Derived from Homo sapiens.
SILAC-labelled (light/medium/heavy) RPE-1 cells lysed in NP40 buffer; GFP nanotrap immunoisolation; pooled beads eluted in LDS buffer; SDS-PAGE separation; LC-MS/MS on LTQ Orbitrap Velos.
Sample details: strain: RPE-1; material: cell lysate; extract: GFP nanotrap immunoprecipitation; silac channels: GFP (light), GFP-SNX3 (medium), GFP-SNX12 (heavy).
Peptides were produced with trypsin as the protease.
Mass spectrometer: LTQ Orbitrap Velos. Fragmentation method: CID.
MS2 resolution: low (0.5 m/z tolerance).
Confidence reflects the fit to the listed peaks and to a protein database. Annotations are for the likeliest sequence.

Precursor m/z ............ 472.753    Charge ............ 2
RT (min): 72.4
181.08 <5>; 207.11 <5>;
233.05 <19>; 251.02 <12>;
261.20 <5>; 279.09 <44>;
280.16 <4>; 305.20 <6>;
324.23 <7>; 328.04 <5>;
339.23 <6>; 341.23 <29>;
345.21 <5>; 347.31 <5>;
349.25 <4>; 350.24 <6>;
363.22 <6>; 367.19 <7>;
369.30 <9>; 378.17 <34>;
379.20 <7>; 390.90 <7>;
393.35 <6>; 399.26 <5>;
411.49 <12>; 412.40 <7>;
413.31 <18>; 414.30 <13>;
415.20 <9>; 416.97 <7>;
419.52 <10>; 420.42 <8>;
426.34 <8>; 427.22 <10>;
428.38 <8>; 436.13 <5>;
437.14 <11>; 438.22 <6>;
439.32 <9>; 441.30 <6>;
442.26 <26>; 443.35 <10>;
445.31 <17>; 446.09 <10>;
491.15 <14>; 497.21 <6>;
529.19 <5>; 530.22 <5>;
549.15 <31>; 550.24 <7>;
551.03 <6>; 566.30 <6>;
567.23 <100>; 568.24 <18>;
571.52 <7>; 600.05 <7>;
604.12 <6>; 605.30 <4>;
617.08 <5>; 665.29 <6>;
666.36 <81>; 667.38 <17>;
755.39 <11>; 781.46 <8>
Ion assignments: 181.08: y1 | 341.23: y2 | 567.23: y4 | 666.36: y5 | 781.46: y6 | 279.09: b2 | 378.17: b3 | 491.15: b4 | 437.14: y3-NH3 | 251.02: a2 | 350.24: a3 | 379.20: b3 isotope | 568.24: y4 isotope | 667.38: y5 isotope
Sequences that fit: {"YDVLIC(cam)R(+6)": "secure"}
Modifications: carbamidomethylation on C6 and a heavy SILAC label on R7 | Formula: C35[13C]6H67N11O12S | Calculated monoisotopic mass: 943.4893 Da | Bonds covered: 6 of 6 | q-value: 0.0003 | From protein: Serine/threonine-protein kinase mTOR (MTOR, P42345) | Protein's organism: Homo sapiens